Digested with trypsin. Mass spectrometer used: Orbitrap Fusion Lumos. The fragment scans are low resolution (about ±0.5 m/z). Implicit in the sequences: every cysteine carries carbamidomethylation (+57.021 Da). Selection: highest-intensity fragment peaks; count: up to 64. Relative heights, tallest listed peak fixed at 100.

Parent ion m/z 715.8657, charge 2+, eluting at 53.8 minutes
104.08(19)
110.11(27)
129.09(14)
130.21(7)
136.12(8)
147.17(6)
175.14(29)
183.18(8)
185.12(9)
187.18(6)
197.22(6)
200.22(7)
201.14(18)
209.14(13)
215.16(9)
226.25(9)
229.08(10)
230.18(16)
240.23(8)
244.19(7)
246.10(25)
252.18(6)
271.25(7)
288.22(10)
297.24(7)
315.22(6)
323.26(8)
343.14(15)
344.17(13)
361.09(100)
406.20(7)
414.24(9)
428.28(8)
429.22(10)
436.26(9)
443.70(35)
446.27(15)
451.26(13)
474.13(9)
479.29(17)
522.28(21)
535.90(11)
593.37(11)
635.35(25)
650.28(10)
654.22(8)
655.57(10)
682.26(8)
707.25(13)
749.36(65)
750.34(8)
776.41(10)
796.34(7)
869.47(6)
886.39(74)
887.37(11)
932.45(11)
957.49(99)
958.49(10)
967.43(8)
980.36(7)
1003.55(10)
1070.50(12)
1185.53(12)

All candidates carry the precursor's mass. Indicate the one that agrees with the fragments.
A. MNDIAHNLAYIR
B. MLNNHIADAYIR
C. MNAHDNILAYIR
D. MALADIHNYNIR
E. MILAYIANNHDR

Answer: A (MNDIAHNLAYIR).

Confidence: near certain
Fragment ions: imm H = 110.11, imm Y = 136.12, y1 = 175.14, b2-NH3 = 229.08, b2 = 246.10, y2-NH3 = 271.25, y2 = 288.22, b3-H2O = 343.14, b3 = 361.09, y7^2+ = 443.70, a4 or b8-H2O^2+ = 446.27, y3 = 451.26, b4 = 474.13, y8^2+ = 479.29, y4 = 522.28, y9^2+ = 535.90, y10^2+ = 593.37, y5 = 635.35, y11^2+ = 650.28, a6 = 654.22, b6 = 682.26, y6 = 749.36, y6 isotope = 750.34, b7 = 796.34, y7-NH3 = 869.47, y7 = 886.39, y7 isotope = 887.37, y8 = 957.49, y8 isotope = 958.49, b9 = 980.36, y9 = 1070.50, y10 = 1185.53